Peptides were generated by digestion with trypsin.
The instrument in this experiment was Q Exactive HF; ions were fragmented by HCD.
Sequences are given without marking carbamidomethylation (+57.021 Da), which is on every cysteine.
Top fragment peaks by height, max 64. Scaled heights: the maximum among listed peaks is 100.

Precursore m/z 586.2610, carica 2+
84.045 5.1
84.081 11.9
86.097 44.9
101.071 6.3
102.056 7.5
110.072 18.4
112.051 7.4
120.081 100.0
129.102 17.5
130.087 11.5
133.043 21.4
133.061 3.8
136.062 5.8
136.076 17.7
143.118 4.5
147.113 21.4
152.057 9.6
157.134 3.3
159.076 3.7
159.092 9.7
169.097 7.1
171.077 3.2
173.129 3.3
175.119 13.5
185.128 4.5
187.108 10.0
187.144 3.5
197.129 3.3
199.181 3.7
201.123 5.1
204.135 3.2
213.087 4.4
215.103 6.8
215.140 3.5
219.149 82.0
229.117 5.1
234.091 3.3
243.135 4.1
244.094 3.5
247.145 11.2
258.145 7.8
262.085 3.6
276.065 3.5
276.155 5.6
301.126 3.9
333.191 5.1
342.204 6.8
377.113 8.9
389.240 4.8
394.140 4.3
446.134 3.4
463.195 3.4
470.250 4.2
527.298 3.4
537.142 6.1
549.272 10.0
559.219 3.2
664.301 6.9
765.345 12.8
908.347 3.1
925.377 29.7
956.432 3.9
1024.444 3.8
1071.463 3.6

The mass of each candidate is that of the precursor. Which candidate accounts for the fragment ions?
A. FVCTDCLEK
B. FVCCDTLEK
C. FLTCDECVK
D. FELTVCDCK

A = FVCTDCLEK. Counting the matched b and y ions gives 10 for A, 8 for B, 2 for C and 2 for D.

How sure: very strong
Interpreted peaks:
y1 +K 147.113
y2 +E 276.155
y3 +L 389.240
y4 +C 549.272
y5 +D 664.301
y6 +T 765.345
y7 +C 925.377
y7^2 463.195
y8 +V 1024.444
b2 +FV 247.145
y1-H2O 129.102
y1-NH3 130.087
y2-H2O 258.145
y7-NH3 908.347
a2 219.149
internal LE-CO 215.140
internal CT-CO 234.091
internal LE 243.135
internal CT 262.085
internal DC 276.065
internal CTD 377.113
internal CTDC 537.142
immonium E-H2O 84.045
immonium K-NH3 84.081
immonium L/I 86.097
immonium E 102.056
immonium F 120.081
immonium C(cam) 133.043